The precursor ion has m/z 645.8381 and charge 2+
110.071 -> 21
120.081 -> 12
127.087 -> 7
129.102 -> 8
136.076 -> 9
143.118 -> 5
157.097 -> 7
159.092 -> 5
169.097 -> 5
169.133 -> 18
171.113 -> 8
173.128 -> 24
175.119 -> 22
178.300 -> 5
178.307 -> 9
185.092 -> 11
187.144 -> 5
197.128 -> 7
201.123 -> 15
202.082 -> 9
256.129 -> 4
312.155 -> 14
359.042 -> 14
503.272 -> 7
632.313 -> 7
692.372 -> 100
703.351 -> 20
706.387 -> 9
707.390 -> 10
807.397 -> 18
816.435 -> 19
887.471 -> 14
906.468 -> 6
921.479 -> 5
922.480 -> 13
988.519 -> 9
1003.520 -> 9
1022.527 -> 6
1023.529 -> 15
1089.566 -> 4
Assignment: SLSPVDPAYSVR
Chance of being right: 0.99
Other candidates: none
Monoisotopic mass: 1289.6616 Da; Intensity explained: 42%; Organism: Scylla paramamosain; Measured neutral mass: 1289.662 Da
Ion assignments: immonium Y (136.076); a2 (173.128); y1 (175.119); b2 (201.123); internal PVD (312.155); y6 (692.372); y7 (807.397); y8 (906.468); y9 (1003.520)

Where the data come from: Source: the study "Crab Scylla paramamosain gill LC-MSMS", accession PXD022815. Species: Scylla paramamosain. The proteins were cleaved with trypsin. Spectra from Orbitrap Fusion Lumos, fragmentation method HCD.